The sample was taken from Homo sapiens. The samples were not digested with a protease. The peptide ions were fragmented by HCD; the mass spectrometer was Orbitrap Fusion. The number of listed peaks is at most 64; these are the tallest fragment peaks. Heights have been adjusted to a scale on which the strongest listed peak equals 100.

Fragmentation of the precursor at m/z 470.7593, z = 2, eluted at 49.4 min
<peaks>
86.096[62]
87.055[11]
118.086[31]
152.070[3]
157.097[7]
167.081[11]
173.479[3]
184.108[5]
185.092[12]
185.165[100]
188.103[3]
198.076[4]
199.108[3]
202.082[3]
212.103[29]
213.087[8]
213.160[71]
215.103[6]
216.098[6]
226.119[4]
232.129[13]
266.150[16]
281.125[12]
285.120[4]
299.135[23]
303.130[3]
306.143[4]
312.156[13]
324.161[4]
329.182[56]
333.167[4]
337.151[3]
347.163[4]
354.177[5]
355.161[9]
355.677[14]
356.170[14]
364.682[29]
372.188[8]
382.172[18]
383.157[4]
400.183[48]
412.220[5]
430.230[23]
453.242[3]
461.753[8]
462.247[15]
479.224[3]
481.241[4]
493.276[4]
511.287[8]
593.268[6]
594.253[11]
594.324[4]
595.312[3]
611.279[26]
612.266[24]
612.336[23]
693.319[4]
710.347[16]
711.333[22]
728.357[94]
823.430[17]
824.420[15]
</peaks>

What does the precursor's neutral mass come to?
939.504 Da, from (m/z − 1.00728) × 2.

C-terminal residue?
Valine, V.

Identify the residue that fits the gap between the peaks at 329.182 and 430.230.
Taking the difference yields 101.048, in agreement with threonine (T), residue mass 101.048.

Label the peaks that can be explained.
ion	m/z
y1 +V	118.086
y2 +N	232.129
y3 +P	329.182
y4 +T	430.230
y7 +PSN	728.357
b2 +VL	213.160
b5 +PSN	511.287
b6 +T	612.336
b8 +PN	823.430
y2-17	215.103
y3-17	312.156
y4-18	412.220
y7-18	710.347
y7-17	711.333
y8-17	824.420
b5-18	493.276
b6-18	594.324
b6-17	595.312
a2	185.165
prec-18(2+)	461.753
prec-17(2+)	462.247
PS-28 internal	157.097
PS-18 internal	167.081
PN-28 internal	184.108
PS internal	185.092
NT-28 internal	188.103
TP internal	199.108
SN internal	202.082
PN internal	212.103
NT internal	216.098
PSN-18 internal	281.125
SNT-18 internal	285.120
PSN internal	299.135
SNT internal	303.130
PSNT internal	400.183
PSNTPN internal	611.279
imm(L/I)	86.096
imm(N)	87.055

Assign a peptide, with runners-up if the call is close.
  VLPSNTPNV, 99%

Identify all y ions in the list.
y1, y2, y3, y4 and y7.